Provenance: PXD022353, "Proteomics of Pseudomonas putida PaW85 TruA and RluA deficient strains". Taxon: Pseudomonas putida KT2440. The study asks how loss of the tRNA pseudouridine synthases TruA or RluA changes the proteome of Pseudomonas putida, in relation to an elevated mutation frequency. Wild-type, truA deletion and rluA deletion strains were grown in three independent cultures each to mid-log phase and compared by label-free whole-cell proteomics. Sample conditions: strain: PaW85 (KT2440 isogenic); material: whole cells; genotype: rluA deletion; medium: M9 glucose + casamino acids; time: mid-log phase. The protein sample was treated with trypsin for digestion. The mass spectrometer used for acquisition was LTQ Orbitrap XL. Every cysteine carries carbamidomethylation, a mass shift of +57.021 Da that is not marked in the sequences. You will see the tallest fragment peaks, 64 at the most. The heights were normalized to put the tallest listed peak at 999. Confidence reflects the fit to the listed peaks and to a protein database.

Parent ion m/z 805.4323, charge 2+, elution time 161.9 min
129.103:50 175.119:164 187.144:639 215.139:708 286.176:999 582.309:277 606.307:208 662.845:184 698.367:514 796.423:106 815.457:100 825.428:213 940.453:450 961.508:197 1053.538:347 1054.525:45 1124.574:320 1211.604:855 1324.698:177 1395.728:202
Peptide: TLALSAIDKDYMLR - 99%
PTMs: none; Molecular formula: C71H120N18O22S; Mass error: -2.8 ppm; Explained intensity: 94%; Bond coverage: 9 of 13; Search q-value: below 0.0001; Taxon: Pseudomonas putida; Precursor neutral mass: 1608.850 Da
Explained peaks: {"175.119": "y1", "582.309": "y4", "825.428": "y6", "940.453": "y7", "1053.538": "y8", "1124.574": "y9", "1211.604": "y10", "606.307": "y10^2", "1324.698": "y11", "662.845": "y11^2", "1395.728": "y12", "698.367": "y12^2", "215.139": "b2", "286.176": "b3", "187.144": "a2", "796.423": "p-H2O^2"}